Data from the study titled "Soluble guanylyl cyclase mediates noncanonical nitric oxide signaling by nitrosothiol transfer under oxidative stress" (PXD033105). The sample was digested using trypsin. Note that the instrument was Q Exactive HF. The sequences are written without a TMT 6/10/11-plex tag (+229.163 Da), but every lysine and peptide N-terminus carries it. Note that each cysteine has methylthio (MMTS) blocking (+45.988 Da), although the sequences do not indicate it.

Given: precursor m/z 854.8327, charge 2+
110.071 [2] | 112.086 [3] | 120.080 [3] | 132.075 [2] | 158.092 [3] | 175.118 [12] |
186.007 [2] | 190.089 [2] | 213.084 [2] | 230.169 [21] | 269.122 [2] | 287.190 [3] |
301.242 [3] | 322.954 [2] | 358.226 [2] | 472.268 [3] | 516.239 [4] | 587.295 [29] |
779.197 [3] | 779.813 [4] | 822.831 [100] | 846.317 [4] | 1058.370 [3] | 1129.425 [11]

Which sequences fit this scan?
GANDFMCDEM(ox)ER
Confidence: 95%
Could also be: GANDFM(ox)CDEMER (5%)
The fragments leave the site open.

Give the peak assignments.
112.086: imm(R-NH3) | 120.080: imm(F) | 158.092: y1-NH3 | 175.118: y1 | 230.169: tag ion | 287.190: b1 | 358.226: b2 | 472.268: b3 | 516.239: y4-CH4SO | 587.295: b4 | 822.831: precursor-CH4SO++ | 846.317: precursor-NH3++ | 1058.370: y8-CH4SO | 1129.425: b8

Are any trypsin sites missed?
No missed sites.

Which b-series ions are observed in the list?
b1, b2, b3, b4 and b8.